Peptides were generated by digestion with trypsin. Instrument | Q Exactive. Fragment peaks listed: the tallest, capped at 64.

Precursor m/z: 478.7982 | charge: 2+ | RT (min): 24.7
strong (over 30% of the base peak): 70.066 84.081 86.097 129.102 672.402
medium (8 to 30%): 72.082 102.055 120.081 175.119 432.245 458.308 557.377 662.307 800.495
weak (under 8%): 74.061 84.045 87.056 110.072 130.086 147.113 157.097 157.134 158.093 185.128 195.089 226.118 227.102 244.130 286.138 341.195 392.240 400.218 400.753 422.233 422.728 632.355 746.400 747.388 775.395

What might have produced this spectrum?
GVKDVALVR (prob. 0.99)

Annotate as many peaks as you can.
72.082 (immonium V); 84.081 (immonium K-NH3); 86.097 (immonium L/I); 129.102 (a2); 157.097 (b2); 157.134 (internal AL-CO); 158.093 (y1-NH3); 175.119 (y1); 185.128 (internal AL); 244.130 (internal KD); 286.138 (internal DVA); 392.240 (y7-NH3(2+)); 400.218 (b4); 400.753 (y7(2+)); 458.308 (y4); 557.377 (y5); 672.402 (y6); 800.495 (y7)

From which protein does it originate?
oxoglutarate dehydrogenase (succinyl-transferring) (LMXM_36_3470, E9ATC6), residues 918 to 926.

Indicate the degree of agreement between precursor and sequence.
The expected m/z is 478.7980, making the error +0.4 ppm.